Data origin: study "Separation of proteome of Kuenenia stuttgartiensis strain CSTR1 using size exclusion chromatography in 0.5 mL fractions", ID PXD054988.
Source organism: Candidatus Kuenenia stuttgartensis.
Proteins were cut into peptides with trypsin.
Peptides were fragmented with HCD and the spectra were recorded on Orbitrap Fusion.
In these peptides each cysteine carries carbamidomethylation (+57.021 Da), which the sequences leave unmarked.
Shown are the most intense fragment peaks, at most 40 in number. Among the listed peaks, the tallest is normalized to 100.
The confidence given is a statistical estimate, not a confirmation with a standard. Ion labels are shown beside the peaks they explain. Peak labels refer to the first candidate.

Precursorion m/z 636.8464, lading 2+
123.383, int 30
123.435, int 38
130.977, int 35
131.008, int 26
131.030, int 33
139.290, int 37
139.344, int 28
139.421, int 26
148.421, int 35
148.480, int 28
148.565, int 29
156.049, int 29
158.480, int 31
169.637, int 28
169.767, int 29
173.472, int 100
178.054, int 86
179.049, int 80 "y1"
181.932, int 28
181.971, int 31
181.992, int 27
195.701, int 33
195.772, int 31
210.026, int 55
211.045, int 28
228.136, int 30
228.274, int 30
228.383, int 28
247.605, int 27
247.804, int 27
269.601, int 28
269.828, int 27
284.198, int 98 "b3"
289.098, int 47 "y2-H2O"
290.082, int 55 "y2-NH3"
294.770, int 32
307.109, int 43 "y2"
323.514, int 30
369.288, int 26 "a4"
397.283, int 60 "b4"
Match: GLLLILDEVQC, 0.75